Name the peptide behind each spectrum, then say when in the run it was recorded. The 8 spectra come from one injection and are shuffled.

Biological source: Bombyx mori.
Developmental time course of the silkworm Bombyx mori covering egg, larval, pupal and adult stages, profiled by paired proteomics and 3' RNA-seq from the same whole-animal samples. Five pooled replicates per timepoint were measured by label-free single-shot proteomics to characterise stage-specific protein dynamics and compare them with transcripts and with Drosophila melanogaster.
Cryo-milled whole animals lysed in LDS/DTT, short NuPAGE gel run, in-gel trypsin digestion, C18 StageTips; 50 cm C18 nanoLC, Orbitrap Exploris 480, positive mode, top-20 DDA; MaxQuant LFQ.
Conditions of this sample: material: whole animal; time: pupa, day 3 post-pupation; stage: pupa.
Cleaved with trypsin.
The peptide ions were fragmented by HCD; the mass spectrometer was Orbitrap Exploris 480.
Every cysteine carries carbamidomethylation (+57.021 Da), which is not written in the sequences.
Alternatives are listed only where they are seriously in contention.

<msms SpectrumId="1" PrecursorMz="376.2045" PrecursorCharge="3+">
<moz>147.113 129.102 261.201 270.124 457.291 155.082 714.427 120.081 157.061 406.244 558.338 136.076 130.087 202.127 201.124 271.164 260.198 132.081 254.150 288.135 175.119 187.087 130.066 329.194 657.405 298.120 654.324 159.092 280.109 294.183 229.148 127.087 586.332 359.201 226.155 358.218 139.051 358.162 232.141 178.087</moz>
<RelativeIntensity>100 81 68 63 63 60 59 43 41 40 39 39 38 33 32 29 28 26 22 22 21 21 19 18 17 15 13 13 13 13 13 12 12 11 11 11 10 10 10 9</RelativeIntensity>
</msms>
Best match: EWPGVTPGRK
P(correct): 99%
Labelled peaks:
- y1, 147.113
- y1-H2O, 129.102
- y4, 457.291
- y7, 714.427
- y8^2+, 406.244
- y5, 558.338
- y1-NH3, 130.087
- y8^3+, 271.164
- int(PGV), 254.150
- a2, 288.135
- y6, 657.405
- b2-H2O, 298.120
- W immonium, 159.092
- y4^2+, 229.148
tR = 45.7 min

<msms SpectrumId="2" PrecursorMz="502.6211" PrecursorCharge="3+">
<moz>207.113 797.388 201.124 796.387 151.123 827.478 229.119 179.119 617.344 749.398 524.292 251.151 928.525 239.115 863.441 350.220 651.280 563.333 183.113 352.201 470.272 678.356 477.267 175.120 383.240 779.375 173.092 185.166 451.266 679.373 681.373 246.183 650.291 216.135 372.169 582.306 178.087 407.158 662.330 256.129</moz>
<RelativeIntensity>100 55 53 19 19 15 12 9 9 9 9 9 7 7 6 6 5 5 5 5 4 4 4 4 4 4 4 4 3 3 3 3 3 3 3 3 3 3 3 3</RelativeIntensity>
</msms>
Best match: DLVLHTPIFSHVK
P(correct): 99%
Labelled peaks:
- a2, 201.124
- y7, 827.478
- b2, 229.119
- y5, 617.344
- y9-H2O^2+, 524.292
- y8, 928.525
- int(VLH), 350.220
- y4, 470.272
- y3, 383.240
- int(VLHT), 451.266
- b6, 679.373
- int(PIFSHV), 681.373
- y2, 246.183
- int(FSH), 372.169
- int(PIFSH), 582.306
tR = 80.6 min

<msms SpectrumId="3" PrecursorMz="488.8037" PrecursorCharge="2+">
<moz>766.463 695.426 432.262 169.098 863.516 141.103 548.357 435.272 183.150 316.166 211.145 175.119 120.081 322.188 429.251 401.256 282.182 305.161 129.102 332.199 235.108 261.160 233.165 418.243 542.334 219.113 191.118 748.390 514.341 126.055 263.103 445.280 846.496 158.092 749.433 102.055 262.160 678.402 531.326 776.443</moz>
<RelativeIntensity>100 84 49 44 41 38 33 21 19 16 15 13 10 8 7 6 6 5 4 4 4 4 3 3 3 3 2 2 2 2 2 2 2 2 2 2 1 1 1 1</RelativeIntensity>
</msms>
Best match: LPAFLLFR
P(correct): 99%
Labelled peaks:
- y6, 766.463
- y5, 695.426
- y7^2+, 432.262
- int(PA), 169.098
- y7, 863.516
- int(PA-CO), 141.103
- y4, 548.357
- y3, 435.272
- a2, 183.150
- int(PAF), 316.166
- b2, 211.145
- y1, 175.119
- F immonium, 120.081
- y2, 322.188
- b4, 429.251
- a4, 401.256
- b3, 282.182
- y2-NH3, 305.161
- int(AFL), 332.199
- int(FL), 261.160
- int(FL-CO), 233.165
- y3-NH3, 418.243
- b5, 542.334
- int(AF), 219.113
- int(AF-CO), 191.118
- a5, 514.341
- int(AFLL), 445.280
- y7-NH3, 846.496
- y1-NH3, 158.092
- y6-NH3, 749.433
- y5-NH3, 678.402
- y4-NH3, 531.326
tR = 111.3 min

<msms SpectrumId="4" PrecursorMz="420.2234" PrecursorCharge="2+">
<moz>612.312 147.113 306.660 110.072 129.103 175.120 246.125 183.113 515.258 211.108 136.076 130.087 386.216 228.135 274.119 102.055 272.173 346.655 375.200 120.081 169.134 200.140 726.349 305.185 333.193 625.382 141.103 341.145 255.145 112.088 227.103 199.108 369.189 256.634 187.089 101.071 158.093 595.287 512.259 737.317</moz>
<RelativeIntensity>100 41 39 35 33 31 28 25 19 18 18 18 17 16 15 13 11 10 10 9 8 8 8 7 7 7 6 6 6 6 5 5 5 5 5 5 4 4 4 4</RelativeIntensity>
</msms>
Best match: LNPENPR
P(correct): 99%
Labelled peaks:
- y5, 612.312
- y5^2+, 306.660
- y1, 175.120
- y4, 515.258
- b2-NH3, 211.108
- y3, 386.216
- b2, 228.135
- E immonium, 102.055
- y2, 272.173
- a2, 200.140
- y6, 726.349
- int(NPE), 341.145
- y2-NH3, 255.145
- R-NH3 immonium, 112.088
- int(PE), 227.103
- int(PE-CO), 199.108
- y3-NH3, 369.189
- y1-NH3, 158.093
- y5-NH3, 595.287
tR = 27.9 min

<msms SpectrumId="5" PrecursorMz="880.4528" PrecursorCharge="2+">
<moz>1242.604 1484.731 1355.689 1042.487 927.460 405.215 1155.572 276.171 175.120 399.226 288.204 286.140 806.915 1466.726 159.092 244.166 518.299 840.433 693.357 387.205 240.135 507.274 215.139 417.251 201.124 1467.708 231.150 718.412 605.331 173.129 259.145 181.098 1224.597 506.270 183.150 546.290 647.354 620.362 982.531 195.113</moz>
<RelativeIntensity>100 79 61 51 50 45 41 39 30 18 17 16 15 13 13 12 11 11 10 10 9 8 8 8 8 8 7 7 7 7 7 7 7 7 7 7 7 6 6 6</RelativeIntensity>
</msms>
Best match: FKELSLDSFFEELR
P(correct): 99%
Labelled peaks:
- y10, 1242.604
- y12, 1484.731
- y11, 1355.689
- y8, 1042.487
- y7, 927.460
- b3, 405.215
- y9, 1155.572
- b2, 276.171
- y1, 175.120
- y2, 288.204
- y13^2+, 806.915
- y12-H2O, 1466.726
- b4, 518.299
- y6, 840.433
- y5, 693.357
- b3-H2O, 387.205
- y3, 417.251
- int(LS), 201.124
- y12-NH3, 1467.708
- b6, 718.412
- b5, 605.331
- int(LS-CO), 173.129
- b2-NH3, 259.145
- y10-H2O, 1224.597
- y4, 546.290
tR = 112.2 min

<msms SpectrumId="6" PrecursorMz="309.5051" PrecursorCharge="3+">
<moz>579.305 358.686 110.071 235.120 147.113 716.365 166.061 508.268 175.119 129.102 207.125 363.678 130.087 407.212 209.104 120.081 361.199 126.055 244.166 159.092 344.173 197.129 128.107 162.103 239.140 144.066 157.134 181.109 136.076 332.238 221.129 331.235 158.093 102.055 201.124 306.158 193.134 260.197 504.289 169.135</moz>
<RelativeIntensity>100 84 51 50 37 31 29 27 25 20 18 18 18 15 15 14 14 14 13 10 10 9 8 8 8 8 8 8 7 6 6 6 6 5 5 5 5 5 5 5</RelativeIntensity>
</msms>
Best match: IPHAFWR
P(correct): 99%
Labelled peaks:
- y4, 579.305
- y5^2+, 358.686
- H immonium, 110.071
- int(PH), 235.120
- y5, 716.365
- y3, 508.268
- y1, 175.119
- int(PH-CO), 207.125
- y6^2+, 407.212
- int(HA), 209.104
- F immonium, 120.081
- y2, 361.199
- W immonium, 159.092
- y2-NH3, 344.173
- int(HA-CO), 181.109
- y1-NH3, 158.093
- int(PHA), 306.158
- b2-H2O, 193.134
tR = 58.2 min

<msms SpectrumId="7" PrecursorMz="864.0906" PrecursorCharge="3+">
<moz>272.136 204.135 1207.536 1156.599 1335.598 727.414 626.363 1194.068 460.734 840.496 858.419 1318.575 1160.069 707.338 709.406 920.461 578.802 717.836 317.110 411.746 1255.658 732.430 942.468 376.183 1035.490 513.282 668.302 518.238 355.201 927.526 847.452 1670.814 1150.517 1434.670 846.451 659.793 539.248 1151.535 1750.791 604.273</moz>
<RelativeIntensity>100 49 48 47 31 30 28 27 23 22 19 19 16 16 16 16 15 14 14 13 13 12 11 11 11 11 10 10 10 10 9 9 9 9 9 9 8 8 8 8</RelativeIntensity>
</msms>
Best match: RDGLALTLSNDVQGDDGRPAYGDGK
P(correct): 99%
Labelled peaks:
- b2, 272.136
- y2, 204.135
- y12, 1207.536
- b11, 1156.599
- y13, 1335.598
- b7, 727.414
- b6, 626.363
- b23^2+, 1194.068
- y9^2+, 460.734
- b8, 840.496
- precursor-NH3^3+, 858.419
- y13-NH3, 1318.575
- y23^2+, 1160.069
- y7, 707.338
- b7-H2O, 709.406
- y9, 920.461
- b11^2+, 578.802
- y14^2+, 717.836
- int(SND), 317.110
- b8-H2O^2+, 411.746
- b12, 1255.658
- b18^2+, 942.468
- y4, 376.183
- y10, 1035.490
- b5, 513.282
- y13^2+, 668.302
- b7-H2O^2+, 355.201
- b9, 927.526
- b16, 1670.814
- y11, 1150.517
- y14, 1434.670
- y13-NH3^2+, 659.793
- y5, 539.248
- y12^2+, 604.273
tR = 70.9 min

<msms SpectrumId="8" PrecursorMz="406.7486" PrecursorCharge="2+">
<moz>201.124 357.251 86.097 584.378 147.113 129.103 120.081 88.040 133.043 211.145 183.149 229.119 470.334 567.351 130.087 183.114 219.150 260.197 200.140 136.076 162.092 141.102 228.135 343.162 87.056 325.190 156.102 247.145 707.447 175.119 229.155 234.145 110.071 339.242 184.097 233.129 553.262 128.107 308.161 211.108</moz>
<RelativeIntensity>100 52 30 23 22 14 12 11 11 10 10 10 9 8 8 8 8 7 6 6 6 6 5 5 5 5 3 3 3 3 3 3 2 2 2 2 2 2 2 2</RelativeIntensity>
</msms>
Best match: DLNLPLK
P(correct): 99%
Labelled peaks:
- a2, 201.124
- y3, 357.251
- L/I immonium, 86.097
- y5, 584.378
- y1, 147.113
- y1-H2O, 129.103
- a1, 88.040
- int(LP), 211.145
- int(LP-CO), 183.149
- b2, 229.119
- y4, 470.334
- y5-NH3, 567.351
- y1-NH3, 130.087
- y2, 260.197
- int(LN-CO), 200.140
- int(LN), 228.135
- b3, 343.162
- N immonium, 87.056
- int(NLP), 325.190
- y3-H2O, 339.242
- b2-H2O, 211.108
tR = 78.8 min